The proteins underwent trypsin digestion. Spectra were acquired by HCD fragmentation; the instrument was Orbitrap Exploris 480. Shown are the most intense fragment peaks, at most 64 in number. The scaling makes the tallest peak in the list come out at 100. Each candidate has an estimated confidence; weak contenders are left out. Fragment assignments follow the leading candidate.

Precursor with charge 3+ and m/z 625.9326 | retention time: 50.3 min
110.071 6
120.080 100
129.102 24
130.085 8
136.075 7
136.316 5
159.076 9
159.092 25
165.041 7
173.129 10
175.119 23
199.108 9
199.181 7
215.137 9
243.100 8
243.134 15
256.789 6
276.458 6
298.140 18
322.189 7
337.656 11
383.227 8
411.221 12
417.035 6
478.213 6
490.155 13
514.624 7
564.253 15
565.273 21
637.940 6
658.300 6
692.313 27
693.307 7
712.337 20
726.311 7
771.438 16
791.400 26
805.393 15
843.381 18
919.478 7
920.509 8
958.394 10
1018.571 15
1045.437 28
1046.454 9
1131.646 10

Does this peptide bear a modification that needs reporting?
None to report.

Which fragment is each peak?
mz,ion
120.080,Imm-F
175.119,y1
215.137,a2
243.134,b2
322.189,y2
565.273,y4
712.337,y5
843.381,y6
1045.437,y8

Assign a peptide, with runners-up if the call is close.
{"IEMDNEVSDMFNEFR": "high"}

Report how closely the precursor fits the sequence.
m/z (calc) = 625.9344; error = -2.9 ppm.

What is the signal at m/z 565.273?
m/z 565.273 is due to y4, that is, the last 4 residues (NEFR), charge 1+.

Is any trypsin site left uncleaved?
Zero.

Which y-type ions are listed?
y1, y2, y4, y5, y6 and y8.